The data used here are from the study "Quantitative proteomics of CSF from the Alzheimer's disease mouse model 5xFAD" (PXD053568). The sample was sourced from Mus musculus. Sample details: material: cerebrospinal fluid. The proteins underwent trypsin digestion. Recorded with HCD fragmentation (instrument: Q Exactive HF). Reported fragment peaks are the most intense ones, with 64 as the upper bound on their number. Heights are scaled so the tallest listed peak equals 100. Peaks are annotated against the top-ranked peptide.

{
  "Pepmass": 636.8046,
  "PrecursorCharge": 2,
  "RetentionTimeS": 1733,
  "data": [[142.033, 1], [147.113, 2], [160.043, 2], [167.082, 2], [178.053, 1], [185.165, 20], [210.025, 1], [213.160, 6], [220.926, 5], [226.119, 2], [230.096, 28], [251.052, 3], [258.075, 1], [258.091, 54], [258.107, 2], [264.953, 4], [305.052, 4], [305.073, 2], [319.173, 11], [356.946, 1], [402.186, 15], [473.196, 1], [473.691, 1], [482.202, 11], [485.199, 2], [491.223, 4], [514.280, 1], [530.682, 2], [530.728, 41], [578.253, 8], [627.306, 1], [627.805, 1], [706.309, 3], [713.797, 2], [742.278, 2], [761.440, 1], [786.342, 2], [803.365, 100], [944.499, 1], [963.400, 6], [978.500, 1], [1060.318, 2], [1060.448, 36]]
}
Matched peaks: [(319.173, "y3+"), (491.223, "y5+"), (578.253, "y6+"), (706.309, "y7+"), (803.365, "y8+"), (402.186, "y8++"), (963.400, "y9+"), (482.202, "y9++"), (1060.448, "y10+"), (530.728, "y10++"), (213.160, "b2+"), (786.342, "y8-NH3+"), (473.196, "y9-H2O++"), (473.691, "y9-NH3++"), (185.165, "a2+"), (627.805, "precursor-H2O++"), (226.119, "internal PQ"), (230.096, "internal PC[+57.0215]-CO"), (258.091, "internal PC[+57.0215]"), (485.199, "internal PQSGD")]
Top candidate: LVPC[+57.0215]PQSGDSGR (0.99)
PTMs: carbamidomethylation on C4; Elemental formula: C51H85N17O19S; Mass error: +1.4 ppm; Cleavages seen: 7 of 11; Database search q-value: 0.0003; Measured neutral mass: 1271.595 Da; Order not fixed by the main ion series: L1-V2, G8-D9, S10-R12